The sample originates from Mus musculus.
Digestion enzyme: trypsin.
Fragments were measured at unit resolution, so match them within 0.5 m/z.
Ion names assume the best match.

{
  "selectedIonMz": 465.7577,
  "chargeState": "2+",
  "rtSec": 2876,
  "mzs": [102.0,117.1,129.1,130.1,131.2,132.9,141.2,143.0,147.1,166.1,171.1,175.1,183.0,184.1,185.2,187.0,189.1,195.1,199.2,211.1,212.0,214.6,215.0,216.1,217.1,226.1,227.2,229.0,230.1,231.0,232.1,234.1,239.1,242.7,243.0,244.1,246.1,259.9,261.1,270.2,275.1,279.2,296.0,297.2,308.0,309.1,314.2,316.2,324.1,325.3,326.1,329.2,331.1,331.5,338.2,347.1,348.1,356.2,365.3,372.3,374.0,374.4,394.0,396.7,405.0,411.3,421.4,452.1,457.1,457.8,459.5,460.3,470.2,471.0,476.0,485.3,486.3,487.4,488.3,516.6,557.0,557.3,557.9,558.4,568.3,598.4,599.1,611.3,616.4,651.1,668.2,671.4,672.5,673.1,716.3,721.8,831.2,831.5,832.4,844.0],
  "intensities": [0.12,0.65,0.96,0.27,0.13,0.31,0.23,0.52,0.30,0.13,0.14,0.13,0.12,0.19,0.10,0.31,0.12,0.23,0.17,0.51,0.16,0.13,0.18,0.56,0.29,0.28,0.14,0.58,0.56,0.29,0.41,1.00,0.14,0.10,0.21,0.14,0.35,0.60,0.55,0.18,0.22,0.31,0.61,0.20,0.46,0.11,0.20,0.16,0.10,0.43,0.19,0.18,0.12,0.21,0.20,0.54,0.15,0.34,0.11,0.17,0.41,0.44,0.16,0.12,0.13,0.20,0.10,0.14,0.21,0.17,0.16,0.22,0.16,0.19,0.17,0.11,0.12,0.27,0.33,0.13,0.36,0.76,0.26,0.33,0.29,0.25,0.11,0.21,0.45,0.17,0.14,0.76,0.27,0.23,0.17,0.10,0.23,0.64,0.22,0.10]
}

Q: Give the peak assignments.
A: 129.1 y_1-H2O, 147.1 y_1, 232.1 a_2, 234.1 y_2, 259.9 b_2, 279.2 y_5^2+, 347.1 y_3, 356.2 b_3-H2O, 374.0 b_3, 460.3 y_4, 557.3 y_5, 671.4 y_6, 672.5 y_6 isotope, 831.5 y_7, 832.4 y_7 isotope

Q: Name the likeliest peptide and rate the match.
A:
1) VC(cam)NPIISK (confidence 0.90)